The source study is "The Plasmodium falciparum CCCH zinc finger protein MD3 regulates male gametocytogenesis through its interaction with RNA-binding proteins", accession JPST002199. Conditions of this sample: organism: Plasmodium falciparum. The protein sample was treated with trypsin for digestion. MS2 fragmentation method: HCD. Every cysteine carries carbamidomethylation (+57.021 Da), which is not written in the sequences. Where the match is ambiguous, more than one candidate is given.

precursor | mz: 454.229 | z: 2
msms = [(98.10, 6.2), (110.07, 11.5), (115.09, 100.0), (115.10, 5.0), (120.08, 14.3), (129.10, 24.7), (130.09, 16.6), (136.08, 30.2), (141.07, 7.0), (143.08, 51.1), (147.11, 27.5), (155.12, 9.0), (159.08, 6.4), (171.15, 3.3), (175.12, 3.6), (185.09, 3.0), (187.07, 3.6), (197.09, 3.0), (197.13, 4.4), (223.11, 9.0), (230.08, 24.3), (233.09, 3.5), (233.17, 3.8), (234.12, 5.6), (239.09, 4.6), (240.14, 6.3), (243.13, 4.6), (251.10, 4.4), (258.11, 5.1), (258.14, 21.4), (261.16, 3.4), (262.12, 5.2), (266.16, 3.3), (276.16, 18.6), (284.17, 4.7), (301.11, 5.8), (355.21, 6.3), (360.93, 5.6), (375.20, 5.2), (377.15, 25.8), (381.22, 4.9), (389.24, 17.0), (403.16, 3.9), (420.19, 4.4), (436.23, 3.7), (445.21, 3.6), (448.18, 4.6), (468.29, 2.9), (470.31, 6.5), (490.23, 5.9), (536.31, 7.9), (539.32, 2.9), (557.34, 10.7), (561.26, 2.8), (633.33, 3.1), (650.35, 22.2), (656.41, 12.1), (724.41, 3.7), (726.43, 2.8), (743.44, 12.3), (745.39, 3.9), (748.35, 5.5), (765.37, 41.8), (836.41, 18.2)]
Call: AADNFLEK, 0.99
Elemental formula: C40H62N10O14; Matched intensity: 68%; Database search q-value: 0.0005; Measured neutral mass: 906.443 Da; Residues the ladder does not order: none
Matched peaks: 147.11: y1 | 276.16: y2 | 389.24: y3 | 536.31: y4 | 650.35: y5 | 765.37: y6 | 836.41: y7 | 143.08: b2 | 258.11: b3 | 129.10: y1-H2O | 130.09: y1-NH3 | 258.14: y2-H2O | 633.33: y5-NH3 | 748.35: y6-NH3 | 115.09: a2 | 159.08: int AD-CO | 187.07: int AD | 230.08: int DN | 234.12: int NF-CO | 243.13: int LE | 262.12: int NF | 301.11: int ADN | 375.20: int NFL | 377.15: int DNF | 448.18: int ADNF | 120.08: immonium F